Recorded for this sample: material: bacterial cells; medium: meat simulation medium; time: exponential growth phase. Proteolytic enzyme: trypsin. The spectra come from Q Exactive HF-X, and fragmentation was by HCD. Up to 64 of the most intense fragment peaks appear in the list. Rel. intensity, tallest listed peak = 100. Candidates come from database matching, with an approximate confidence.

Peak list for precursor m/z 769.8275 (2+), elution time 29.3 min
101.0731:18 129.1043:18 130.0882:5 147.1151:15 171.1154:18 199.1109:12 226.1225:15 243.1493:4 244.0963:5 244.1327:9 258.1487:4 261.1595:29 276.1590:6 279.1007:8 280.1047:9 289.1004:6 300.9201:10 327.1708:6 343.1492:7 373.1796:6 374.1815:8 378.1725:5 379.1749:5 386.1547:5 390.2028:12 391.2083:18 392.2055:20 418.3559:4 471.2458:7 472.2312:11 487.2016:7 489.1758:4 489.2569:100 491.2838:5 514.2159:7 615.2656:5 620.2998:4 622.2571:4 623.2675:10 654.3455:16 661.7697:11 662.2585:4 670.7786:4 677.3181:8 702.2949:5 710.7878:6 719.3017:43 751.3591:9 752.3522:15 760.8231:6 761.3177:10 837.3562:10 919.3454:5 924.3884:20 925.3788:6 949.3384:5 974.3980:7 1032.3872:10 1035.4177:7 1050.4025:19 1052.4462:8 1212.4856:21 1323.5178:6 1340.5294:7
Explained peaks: 147.1151 y1 +K | 261.1595 y2 +N | 392.2055 y3 +M | 489.2569 y4 +P | 620.2998 y5 +M | 677.3181 y6 +G | 837.3562 y7 +C(+57.02) | 924.3884 y8 +S | 1052.4462 y9 +Q | 1212.4856 y10 +C(+57.02) | 1340.5294 y11 +Q | 670.7786 y11 2+ | 719.3017 y12 2+ +P | 199.1109 b2 +TP | 327.1708 b3 +Q | 487.2016 b4 +C(+57.02) | 615.2656 b5 +Q | 702.2949 b6 +S | 919.3454 b8 +C(+57.02)G | 1050.4025 b9 +M | 129.1043 y1-H2O | 130.0882 y1-NH3 | 243.1493 y2-H2O | 244.1327 y2-NH3 | 471.2458 y4-H2O | 472.2312 y4-NH3 | 1035.4177 y9-NH3 | 1323.5178 y11-NH3 | 661.7697 y11-H2O 2+ | 662.2585 y11-NH3 2+ | 710.7878 y12-NH3 2+ | 1032.3872 b9-H2O | 171.1154 a2 | 760.8231 p-H2O 2+ | 761.3177 p-NH3 2+ | 226.1225 int. PQ | 289.1004 int. QC(+57.02) | 343.1492 int. PMN | 386.1547 int. PQC(+57.02) | 514.2159 int. PQC(+57.02)Q | 101.0731 imm Q
Top hit: TPQC(+57.02)QSC(+57.02)GMPMNK
P(correct): 0.99
Share of listed intensity explained: 74%
Bond coverage: 12 of 12
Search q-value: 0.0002
Order taken from the database: none